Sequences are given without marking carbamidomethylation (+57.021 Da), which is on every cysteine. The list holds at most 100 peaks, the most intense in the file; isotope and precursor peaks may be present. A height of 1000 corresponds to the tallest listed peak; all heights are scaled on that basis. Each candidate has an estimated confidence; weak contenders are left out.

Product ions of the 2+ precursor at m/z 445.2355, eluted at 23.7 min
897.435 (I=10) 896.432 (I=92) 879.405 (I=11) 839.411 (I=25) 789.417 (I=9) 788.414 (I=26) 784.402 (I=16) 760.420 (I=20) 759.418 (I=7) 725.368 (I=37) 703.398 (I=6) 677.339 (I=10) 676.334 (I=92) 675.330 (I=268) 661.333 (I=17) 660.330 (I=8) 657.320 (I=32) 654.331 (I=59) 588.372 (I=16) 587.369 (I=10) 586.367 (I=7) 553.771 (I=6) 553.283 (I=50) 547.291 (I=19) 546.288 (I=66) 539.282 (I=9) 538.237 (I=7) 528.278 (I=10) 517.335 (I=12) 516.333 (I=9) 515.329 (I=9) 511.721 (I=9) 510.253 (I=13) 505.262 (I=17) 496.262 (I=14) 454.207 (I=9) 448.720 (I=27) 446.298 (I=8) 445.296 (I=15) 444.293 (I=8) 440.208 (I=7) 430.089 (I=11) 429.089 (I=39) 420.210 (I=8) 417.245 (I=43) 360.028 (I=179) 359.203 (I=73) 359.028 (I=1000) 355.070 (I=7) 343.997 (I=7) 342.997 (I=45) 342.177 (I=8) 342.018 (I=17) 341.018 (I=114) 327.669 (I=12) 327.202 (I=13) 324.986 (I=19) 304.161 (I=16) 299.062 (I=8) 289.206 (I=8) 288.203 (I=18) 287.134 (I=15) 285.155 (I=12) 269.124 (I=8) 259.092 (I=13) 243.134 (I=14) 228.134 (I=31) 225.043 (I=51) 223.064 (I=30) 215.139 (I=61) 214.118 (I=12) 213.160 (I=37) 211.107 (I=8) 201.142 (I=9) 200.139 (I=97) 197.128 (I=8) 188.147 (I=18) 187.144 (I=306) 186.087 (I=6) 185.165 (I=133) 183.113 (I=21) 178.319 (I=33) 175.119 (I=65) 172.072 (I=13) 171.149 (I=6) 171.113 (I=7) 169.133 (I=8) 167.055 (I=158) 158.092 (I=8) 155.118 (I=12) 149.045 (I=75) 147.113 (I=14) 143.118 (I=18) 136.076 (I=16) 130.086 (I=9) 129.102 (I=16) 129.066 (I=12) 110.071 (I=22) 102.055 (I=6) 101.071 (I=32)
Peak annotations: y1 (175.119), y2 (304.161), y3 (417.245), y4 (546.288), y5 (675.330), y6 (788.414), b2 (215.139), y1-NH3 (158.092), y2-NH3 (287.134), y4-H2O (528.278), y5-H2O (657.320), b2-H2O (197.128), a2 (187.144), imm. E (102.055), a2 iso1 (188.147), y4 iso1 (547.291), y5 iso1 (676.334), y5 iso2 (677.339), y6 iso1 (789.417)
Peptide matches:
  TLEEIER: 95%
Formula: C37H64N10O15
Theoretical neutral mass: 888.4553 Da
Bonds covered: 6 of 6
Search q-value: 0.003
Neutral mass: 888.456 Da

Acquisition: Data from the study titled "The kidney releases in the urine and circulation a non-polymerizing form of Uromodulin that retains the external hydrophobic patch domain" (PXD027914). Proteolysis: trypsin. Fragmentation used: HCD.